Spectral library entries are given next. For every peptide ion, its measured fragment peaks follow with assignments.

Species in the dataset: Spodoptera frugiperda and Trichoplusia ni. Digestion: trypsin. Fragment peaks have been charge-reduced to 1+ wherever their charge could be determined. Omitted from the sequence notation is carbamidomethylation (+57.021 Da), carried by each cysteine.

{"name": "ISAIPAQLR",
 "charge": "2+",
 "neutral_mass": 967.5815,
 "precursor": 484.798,
 "peakList": [[110.072, 14.5], [112.087, 1.1, "R-NH3 immonium"], [115.087, 1.7], [120.081, 5.9], [129.102, 4.2], [130.087, 3.2], [136.076, 3.6], [141.102, 2.5, "int. PA-CO"], [147.113, 3.7], [155.081, 1.3], [155.118, 1.7], [157.134, 9.7, "int. AI-CO"], [158.092, 3.3, "y1-NH3"], [159.077, 2.3, "int. SA"], [169.097, 2.9, "int. PA"], [171.113, 1.4], [173.129, 11.1, "a2"], [174.055, 2.1], [175.119, 16.8, "y1"], [183.113, 28.3, "b2-H2O"], [185.129, 1.1, "int. AI"], [187.144, 3.2], [197.128, 1.4], [201.123, 9.6, "b2"], [209.127, 3.5], [215.139, 1.5], [226.155, 1.1], [237.135, 1.3], [242.150, 1.1, "int. QL"], [244.166, 2.0, "a3"], [246.127, 1.3], [251.150, 1.9], [254.150, 47.3, "b3-H2O"], [271.176, 1.7, "y2-NH3"], [272.160, 13.7, "b3"], [288.203, 3.8, "y2"], [297.156, 10.5, "int. PAQ"], [348.160, 1.2], [357.250, 5.1], [365.182, 1.5], [381.226, 1.1], [399.235, 1.4, "y3-NH3"], [410.239, 3.0, "int. IPAQ"], [416.261, 1.9, "y3"], [419.154, 1.1], [464.250, 1.3], [470.265, 1.1], [476.260, 1.1], [487.298, 3.5, "y4"], [490.257, 1.4], [504.255, 1.8], [567.325, 9.1, "y5-NH3"], [584.352, 100.0, "y5"], [601.309, 4.4], [693.358, 1.2], [697.436, 6.3, "y6"], [723.415, 3.0], [768.473, 17.4, "y7"], [855.505, 20.8, "y8"], [865.498, 1.2], [967.507, 1.4], [975.592, 1.1], [1111.641, 1.2]]}
Match probability: 0.99

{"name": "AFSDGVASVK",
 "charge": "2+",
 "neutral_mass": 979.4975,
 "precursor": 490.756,
 "peakList": [[110.072, 11.0], [115.051, 1.6], [120.081, 100.0, "F immonium"], [129.102, 17.5, "y1-H2O"], [130.086, 10.7, "y1-NH3"], [132.077, 5.0], [133.043, 2.7], [136.076, 14.3], [147.113, 19.4, "y1"], [158.092, 1.9], [166.061, 3.8], [173.129, 3.0], [175.119, 6.8], [178.134, 1.6], [187.108, 2.0, "int. SV"], [191.118, 59.7, "a2"], [197.128, 1.7], [201.123, 2.2], [203.066, 1.6, "int. SD"], [207.113, 3.0, "int. FS-CO"], [215.139, 2.0], [219.113, 10.6, "b2"], [223.155, 2.3], [228.133, 2.0, "int. GVA"], [234.124, 2.5], [235.107, 2.9, "int. FS"], [240.134, 2.0], [243.133, 2.9], [246.181, 4.9, "y2"], [248.160, 3.8], [251.151, 5.9], [260.088, 5.1, "int. SDG"], [260.197, 2.7], [272.124, 2.8, "int. DGV"], [307.143, 2.2], [313.151, 2.2], [317.218, 1.9], [319.110, 2.8], [322.187, 2.2], [331.162, 3.2], [333.214, 9.8, "y3"], [341.146, 2.2], [347.228, 3.5], [356.212, 2.1], [359.156, 3.2, "int. SDGV"], [386.241, 2.2, "y4-H2O"], [404.252, 10.0, "y4"], [412.183, 2.3], [428.178, 3.1], [430.193, 2.3], [481.195, 1.6], [499.212, 2.9], [503.318, 1.6, "y5"], [517.226, 1.8], [527.246, 1.7], [560.341, 10.6, "y6"], [604.342, 1.6], [675.367, 6.3, "y7"], [728.468, 3.4], [744.388, 2.3, "y8-H2O"], [762.399, 21.3, "y8"], [767.402, 1.6], [772.383, 2.8], [865.527, 3.1]]}
Match probability: 0.99

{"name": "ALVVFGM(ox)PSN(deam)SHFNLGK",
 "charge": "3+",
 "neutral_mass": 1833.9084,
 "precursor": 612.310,
 "peakList": [[110.072, 21.9, "H immonium"], [120.081, 99.5, "F immonium"], [124.040, 21.8], [129.102, 43.3, "y1-H2O"], [130.086, 28.7, "y1-NH3"], [136.076, 48.8], [147.113, 47.1, "y1"], [157.134, 72.3, "a2"], [169.134, 26.5], [171.149, 25.4], [173.128, 12.1], [175.119, 23.7], [181.061, 7.8], [183.149, 53.0], [185.128, 86.9, "b2"], [187.144, 11.6], [188.037, 12.8], [197.128, 29.1], [199.071, 8.4], [199.144, 13.1], [199.180, 7.9], [200.139, 8.6], [201.124, 12.9], [204.134, 19.1, "y2"], [205.065, 8.0], [205.097, 18.5], [211.144, 25.2], [215.139, 12.1], [219.115, 7.4], [219.149, 16.7], [227.066, 8.4], [228.135, 8.2], [230.080, 8.1], [239.175, 11.2], [247.145, 8.2], [251.150, 12.2], [284.197, 42.3, "b3"], [288.135, 9.0], [288.203, 51.8], [294.181, 32.6], [304.165, 35.0, "int. VFG"], [352.132, 25.1, "int. FGM(ox)"], [365.219, 10.2], [398.219, 14.5], [401.220, 25.5], [410.186, 7.4], [431.262, 11.5, "y4"], [578.331, 11.9, "y5"], [704.387, 7.6], [721.387, 9.9], [722.392, 20.6], [743.432, 12.5], [791.427, 15.3], [802.419, 19.7, "y7"], [862.464, 12.4], [911.457, 10.4], [912.465, 41.0], [917.443, 23.4, "y8"], [1004.480, 11.1, "y9"], [1009.533, 11.4], [1025.550, 45.9], [1083.526, 10.5, "y10-H2O"], [1101.532, 100.0, "y10"], [1122.602, 82.6]]}
Match probability: 0.99

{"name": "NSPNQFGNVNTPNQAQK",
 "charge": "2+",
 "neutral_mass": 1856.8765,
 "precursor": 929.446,
 "peakList": [[129.102, 10.7, "y1-H2O"], [130.086, 6.9, "y1-NH3"], [147.113, 14.9, "y1"], [167.082, 8.2], [174.088, 9.6, "a2"], [175.119, 8.3], [181.061, 7.3], [184.108, 8.8, "int. PN-CO"], [195.077, 4.9], [202.082, 8.8, "b2"], [212.103, 50.5, "int. PN"], [216.098, 15.7, "int. NT"], [229.130, 22.9], [243.109, 10.9, "int. NQ"], [254.111, 4.8], [257.161, 8.5, "y2-H2O"], [258.145, 14.4, "y2-NH3"], [275.171, 11.6, "y2"], [281.124, 6.4, "b3-H2O"], [299.135, 8.0, "b3"], [312.167, 6.3], [323.134, 10.8], [340.162, 73.7, "int. PNQ"], [346.209, 22.0, "y3"], [411.199, 13.9, "int. PNQA"], [413.178, 5.7, "b4"], [442.210, 5.5], [457.239, 8.9, "y4-NH3"], [459.237, 6.4], [474.268, 9.3, "y4"], [487.232, 12.2, "int. PNQF"], [507.184, 6.3], [524.210, 7.2, "b5-NH3"], [529.241, 5.1], [539.257, 11.5, "int. PNQAQ"], [541.235, 7.1, "b5"], [588.312, 6.4, "y5"], [609.336, 5.6], [613.275, 5.6], [626.263, 4.9], [641.270, 8.6], [658.295, 6.7, "int. PNQFGN"], [668.338, 13.5, "y6-NH3"], [671.276, 7.5, "b6-NH3"], [680.376, 4.7], [685.363, 100.0, "y6"], [740.336, 6.2], [757.362, 8.3], [786.410, 25.7, "y7"], [794.420, 6.3], [883.427, 11.1, "y8-NH3"], [900.453, 40.9, "y8"], [908.461, 15.4], [999.524, 17.5, "y9"], [1113.562, 9.7, "y10"], [1153.562, 8.8, "y11-NH3"], [1170.587, 44.2, "y11"], [1178.591, 29.1], [1300.627, 5.9, "y12-NH3"], [1317.656, 25.3, "y12"], [1393.681, 68.7], [1428.687, 6.5, "y13-NH3"], [1639.787, 7.9, "y15-NH3"], [1656.808, 10.2, "y15"]]}
Match probability: 0.99